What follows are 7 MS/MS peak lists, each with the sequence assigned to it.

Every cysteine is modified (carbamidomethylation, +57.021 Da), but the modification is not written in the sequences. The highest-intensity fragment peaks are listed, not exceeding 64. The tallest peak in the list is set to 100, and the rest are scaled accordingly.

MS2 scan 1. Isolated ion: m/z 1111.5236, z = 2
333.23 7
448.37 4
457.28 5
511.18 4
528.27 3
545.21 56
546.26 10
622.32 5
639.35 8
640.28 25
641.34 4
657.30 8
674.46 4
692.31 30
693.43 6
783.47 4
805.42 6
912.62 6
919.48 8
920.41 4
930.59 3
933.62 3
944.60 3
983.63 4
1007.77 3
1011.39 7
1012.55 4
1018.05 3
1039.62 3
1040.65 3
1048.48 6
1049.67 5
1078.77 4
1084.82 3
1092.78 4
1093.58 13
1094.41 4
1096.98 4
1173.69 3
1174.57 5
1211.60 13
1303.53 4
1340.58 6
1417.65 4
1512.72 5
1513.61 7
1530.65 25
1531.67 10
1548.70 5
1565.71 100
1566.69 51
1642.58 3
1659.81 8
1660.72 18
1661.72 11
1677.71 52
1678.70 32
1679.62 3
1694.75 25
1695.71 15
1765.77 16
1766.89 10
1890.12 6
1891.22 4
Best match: AANSLAEPQEYENLFPDWK
Estimated confidence: firm
PTMs: none | Monoisotopic mass: 2221.0328 Da | Observed mass: 2221.033 Da
Matched peaks: 333.23: y2, 448.37: y3, 545.21: y4, 692.31: y5, 805.42: y6, 919.48: y7, 1048.48: y8, 1211.60: y9, 1340.58: y10, 1565.71: y12, 783.47: y12(2+), 1694.75: y13, 1765.77: y14, 1040.65: y17(2+), 457.28: b5, 657.30: b7, 1011.39: b10, 1174.57: b11, 1303.53: b12, 1417.65: b13, 1530.65: b14, 1677.71: b15, 1548.70: y12-NH3, 511.18: b6-NH3, 639.35: b7-H2O, 640.28: b7-NH3, 1512.72: b14-H2O, 1513.61: b14-NH3, 1659.81: b15-H2O, 1660.72: b15-NH3, 546.26: y4+i, 641.34: b7-NH3+i, 693.43: y5+i, 920.41: y7+i, 1012.55: b10+i, 1049.67: y8+i, 1531.67: b14+i, 1566.69: y12+i, 1661.72: b15-NH3+i, 1678.70: b15+i, 1695.71: y13+i, 1766.89: y14+i

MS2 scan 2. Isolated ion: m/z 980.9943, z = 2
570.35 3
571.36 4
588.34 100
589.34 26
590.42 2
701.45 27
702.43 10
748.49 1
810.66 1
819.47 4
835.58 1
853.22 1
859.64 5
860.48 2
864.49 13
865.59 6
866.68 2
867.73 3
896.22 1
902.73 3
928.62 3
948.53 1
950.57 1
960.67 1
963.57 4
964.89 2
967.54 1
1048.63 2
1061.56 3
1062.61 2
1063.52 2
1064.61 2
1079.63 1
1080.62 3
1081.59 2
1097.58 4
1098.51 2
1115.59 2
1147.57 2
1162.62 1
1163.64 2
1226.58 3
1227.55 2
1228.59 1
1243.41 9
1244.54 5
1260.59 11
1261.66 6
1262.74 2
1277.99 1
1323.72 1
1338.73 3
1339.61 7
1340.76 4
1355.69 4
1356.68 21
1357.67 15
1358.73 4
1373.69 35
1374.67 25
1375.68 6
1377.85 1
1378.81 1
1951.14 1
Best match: NLNQNSQNALYIPTNTR
Estimated confidence: firm
PTMs: none | Monoisotopic mass: 1959.9763 Da | Observed mass: 1959.974 Da
Matched peaks: 588.34: y5, 701.45: y6, 864.49: y7, 867.73: y15(2+), 1097.58: b10, 1260.59: b11, 1373.69: b12, 570.35: y5-H2O, 571.36: y5-NH3, 1080.62: b10-NH3, 1355.69: b12-H2O, 1356.68: b12-NH3, 589.34: y5+i, 702.43: y6+i, 865.59: y7+i, 1081.59: b10-NH3+i, 1098.51: b10+i, 1261.66: b11+i, 1357.67: b12-NH3+i, 1374.67: b12+i

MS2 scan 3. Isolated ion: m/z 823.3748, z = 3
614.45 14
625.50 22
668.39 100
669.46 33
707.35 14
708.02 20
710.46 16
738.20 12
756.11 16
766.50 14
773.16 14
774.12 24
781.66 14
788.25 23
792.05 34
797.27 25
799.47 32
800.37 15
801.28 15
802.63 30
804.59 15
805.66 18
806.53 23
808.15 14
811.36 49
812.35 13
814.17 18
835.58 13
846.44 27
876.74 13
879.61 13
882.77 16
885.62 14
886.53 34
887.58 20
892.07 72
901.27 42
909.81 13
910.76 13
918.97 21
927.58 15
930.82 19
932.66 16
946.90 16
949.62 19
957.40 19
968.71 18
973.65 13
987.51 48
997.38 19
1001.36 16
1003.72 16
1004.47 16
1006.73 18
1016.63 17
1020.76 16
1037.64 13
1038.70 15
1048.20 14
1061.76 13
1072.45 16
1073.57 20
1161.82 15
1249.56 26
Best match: AGTVWVNCFDVFDASMPFGGYK
Estimated confidence: good
PTMs: only the fixed ones | Monoisotopic mass: 2467.0977 Da | Observed mass: 2467.103 Da
Matched peaks: 668.39: y6, 799.47: y7, 886.53: y8, 957.40: y9, 1072.45: y10, 614.45: b6, 1249.56: b11, 625.50: b11(2+), 792.05: b14(2+), 835.58: b15(2+), 901.27: b16(2+), 949.62: b17(2+), 892.07: b16-H2O(2+), 1161.82: b21(2+) or y20-H2O(2+), 669.46: y6+i, 800.37: y7+i, 887.58: y8+i

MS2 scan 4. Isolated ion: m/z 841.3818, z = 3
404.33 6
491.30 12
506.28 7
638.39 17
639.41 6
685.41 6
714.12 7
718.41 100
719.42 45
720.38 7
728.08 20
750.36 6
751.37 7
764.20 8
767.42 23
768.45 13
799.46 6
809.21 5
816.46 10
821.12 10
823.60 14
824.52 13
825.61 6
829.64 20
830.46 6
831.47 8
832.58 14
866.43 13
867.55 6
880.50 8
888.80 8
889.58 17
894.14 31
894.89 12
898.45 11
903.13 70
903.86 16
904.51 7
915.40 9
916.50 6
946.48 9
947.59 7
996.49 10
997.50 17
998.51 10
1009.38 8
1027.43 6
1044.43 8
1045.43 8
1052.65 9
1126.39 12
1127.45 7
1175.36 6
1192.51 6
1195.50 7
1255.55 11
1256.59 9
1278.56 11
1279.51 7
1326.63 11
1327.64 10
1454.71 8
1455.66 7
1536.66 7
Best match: ENGVHNVFVTFDGCDIPDSPFR
Estimated confidence: good
PTMs: only the fixed ones | Monoisotopic mass: 2521.1332 Da | Observed mass: 2521.124 Da
Matched peaks: 506.28: y4, 718.41: y6, 831.47: y7, 946.48: y8, 1278.56: y11, 750.36: b7, 996.49: b9, 903.13: b16(2+), 1052.65: b19(2+), 880.50: b8-NH3, 894.14: b16-H2O(2+), 719.42: y6+i, 947.59: y8+i, 1279.51: y11+i

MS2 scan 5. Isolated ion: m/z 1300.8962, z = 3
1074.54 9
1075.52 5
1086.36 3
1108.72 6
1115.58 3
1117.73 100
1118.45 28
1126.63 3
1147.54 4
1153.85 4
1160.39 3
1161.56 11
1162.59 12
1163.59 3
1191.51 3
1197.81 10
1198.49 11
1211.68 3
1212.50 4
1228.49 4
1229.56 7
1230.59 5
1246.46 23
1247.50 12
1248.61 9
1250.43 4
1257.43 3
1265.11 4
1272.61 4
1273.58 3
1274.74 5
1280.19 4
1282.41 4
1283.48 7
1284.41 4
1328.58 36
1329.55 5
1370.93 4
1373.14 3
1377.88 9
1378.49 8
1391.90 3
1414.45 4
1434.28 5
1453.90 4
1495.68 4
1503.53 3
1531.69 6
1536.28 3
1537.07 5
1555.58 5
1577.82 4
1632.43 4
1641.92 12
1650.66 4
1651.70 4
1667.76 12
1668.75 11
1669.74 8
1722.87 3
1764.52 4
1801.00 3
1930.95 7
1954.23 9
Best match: IDDIYGDQNLVCTCPPM(ox)EM(ox)YYESPFVDELAQR
Estimated confidence: good
PTMs: oxidation on M17 and oxidation on M19 | Monoisotopic mass: 3899.6675 Da | Observed mass: 3899.667 Da
Matched peaks: 1074.54: y9, 1161.56: y10, 1117.73: y18(2+), 1197.81: y19(2+), 1377.88: y22(2+), 1434.28: y23(2+), 1722.87: y28(2+), 1147.54: b10, 1246.46: b11, 1667.76: b14, 1272.61: y11-H2O, 1229.56: b11-NH3, 1650.66: b14-NH3, 1075.52: y9+i, 1230.59: b11-NH3+i, 1247.50: b11+i, 1651.70: b14-NH3+i, 1668.75: b14+i

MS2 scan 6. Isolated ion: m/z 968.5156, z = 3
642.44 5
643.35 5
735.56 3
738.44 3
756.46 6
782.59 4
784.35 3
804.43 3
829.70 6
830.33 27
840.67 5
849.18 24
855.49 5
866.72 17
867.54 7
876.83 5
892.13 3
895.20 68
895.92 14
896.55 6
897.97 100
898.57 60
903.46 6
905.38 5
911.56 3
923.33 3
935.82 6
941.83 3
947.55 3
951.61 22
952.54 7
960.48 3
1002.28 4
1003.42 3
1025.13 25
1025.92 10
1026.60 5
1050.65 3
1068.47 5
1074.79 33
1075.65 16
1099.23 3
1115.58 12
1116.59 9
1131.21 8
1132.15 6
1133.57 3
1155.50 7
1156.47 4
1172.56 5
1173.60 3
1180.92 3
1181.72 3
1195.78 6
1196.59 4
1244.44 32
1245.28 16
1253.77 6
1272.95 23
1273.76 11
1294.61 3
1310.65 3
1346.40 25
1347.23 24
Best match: VIFGPELVM(ox)LGPDEQFTQLSLSGGKPK
Estimated confidence: good
PTMs: oxidation on M9 | Monoisotopic mass: 2902.5150 Da | Observed mass: 2902.525 Da
Matched peaks: 866.72: y16(2+), 951.61: y18(2+), 1025.13: y19(2+), 1074.79: y20(2+), 1131.21: y21(2+), 1195.78: y22(2+), 1244.44: y23(2+), 1272.95: y24(2+), 849.18: y24(3+), 1346.40: y25(2+), 897.97: y25(3+), 643.35: b6, 855.49: b8, 1172.56: b11, 738.44: b7-H2O, 895.20: y17(2+) or b16(2+), 1115.58: y11 or b10, 1173.60: b11+i

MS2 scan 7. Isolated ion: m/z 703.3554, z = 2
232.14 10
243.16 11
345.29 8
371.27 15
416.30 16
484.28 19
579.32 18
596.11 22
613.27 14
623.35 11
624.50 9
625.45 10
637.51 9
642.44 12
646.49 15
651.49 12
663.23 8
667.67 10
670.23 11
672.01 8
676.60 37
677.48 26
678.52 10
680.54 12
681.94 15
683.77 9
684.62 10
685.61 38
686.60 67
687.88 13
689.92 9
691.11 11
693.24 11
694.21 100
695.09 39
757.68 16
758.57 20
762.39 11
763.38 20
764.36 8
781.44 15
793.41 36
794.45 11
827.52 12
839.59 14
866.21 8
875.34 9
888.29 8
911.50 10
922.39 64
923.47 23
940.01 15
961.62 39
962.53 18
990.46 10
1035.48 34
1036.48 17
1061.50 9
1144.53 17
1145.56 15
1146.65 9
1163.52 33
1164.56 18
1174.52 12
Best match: NQQLEVDYALGR
Estimated confidence: firm
PTMs: none | Monoisotopic mass: 1404.6997 Da | Observed mass: 1404.696 Da
Matched peaks: 232.14: y2, 345.29: y3, 416.30: y4, 579.32: y5, 793.41: y7, 922.39: y8, 1035.48: y9, 1163.52: y10, 646.49: y11(2+), 243.16: b2, 371.27: b3, 484.28: b4, 613.27: b5, 990.46: b8, 1061.50: b9, 1174.52: b10, 794.45: y7+i, 923.47: y8+i, 1036.48: y9+i, 1164.56: y10+i

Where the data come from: Sample: Magallana gigas. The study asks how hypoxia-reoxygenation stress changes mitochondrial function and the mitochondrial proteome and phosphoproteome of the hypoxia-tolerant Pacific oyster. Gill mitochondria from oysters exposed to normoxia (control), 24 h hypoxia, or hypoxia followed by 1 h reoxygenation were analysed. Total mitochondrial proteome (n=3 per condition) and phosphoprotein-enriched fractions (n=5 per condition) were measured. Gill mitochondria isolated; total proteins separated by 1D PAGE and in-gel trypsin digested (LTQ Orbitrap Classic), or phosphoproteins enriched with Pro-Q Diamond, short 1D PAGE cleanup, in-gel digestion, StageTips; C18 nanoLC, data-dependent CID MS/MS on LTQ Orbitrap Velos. Digestion of the proteins employed trypsin. The fragment scans are low resolution (about ±0.5 m/z).